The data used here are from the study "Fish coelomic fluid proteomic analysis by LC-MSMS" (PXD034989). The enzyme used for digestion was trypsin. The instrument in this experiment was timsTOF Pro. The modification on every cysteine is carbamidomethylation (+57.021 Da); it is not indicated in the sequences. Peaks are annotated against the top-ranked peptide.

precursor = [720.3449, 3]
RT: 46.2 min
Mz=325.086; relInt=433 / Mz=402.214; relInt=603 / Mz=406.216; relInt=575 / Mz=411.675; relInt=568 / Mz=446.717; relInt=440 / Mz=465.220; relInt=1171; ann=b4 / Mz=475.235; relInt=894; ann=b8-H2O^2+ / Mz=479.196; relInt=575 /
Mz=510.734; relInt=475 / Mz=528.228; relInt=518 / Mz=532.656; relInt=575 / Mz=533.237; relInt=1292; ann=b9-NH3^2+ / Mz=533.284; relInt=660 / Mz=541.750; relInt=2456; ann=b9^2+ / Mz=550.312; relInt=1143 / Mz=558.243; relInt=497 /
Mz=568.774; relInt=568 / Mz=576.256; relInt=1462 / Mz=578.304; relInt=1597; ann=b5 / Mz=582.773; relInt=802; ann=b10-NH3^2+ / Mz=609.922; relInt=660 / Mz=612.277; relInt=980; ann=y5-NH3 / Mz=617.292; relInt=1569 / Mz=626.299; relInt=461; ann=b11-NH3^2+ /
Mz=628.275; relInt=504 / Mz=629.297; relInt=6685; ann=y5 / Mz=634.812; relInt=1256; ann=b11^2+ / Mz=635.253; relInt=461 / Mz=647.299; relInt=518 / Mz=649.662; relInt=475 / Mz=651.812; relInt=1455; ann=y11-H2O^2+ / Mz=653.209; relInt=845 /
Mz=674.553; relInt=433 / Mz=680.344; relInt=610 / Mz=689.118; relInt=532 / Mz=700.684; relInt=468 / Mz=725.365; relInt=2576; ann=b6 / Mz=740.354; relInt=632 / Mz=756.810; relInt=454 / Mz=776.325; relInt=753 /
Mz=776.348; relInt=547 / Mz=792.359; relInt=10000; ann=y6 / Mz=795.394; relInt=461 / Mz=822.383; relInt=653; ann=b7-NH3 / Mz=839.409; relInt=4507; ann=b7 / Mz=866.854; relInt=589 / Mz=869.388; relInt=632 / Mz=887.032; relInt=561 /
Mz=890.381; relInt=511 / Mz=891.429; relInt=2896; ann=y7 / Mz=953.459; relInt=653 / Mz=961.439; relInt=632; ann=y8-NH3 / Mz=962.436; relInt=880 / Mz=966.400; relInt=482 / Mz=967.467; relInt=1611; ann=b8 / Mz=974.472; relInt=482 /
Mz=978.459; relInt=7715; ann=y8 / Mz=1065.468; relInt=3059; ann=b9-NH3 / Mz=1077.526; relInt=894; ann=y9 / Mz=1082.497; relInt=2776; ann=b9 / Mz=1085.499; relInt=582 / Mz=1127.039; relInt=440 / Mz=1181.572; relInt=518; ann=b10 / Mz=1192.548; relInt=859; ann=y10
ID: VNNHLFNQDVSVYNNPER (prob. 99%)
Theoretical neutral mass: 2158.0192 Da; Mass error: -2.9 ppm; Share of listed intensity explained: 70%; Bond coverage: 10 of 17; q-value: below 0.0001; Protein: LOW QUALITY PROTEIN: apolipoprotein Bb, tandem duplicate 1 (apobb.1, A0A6P6RLQ1); Measured neutral mass: 2158.013 Da; Order taken from the database: V1-H4, N14-R18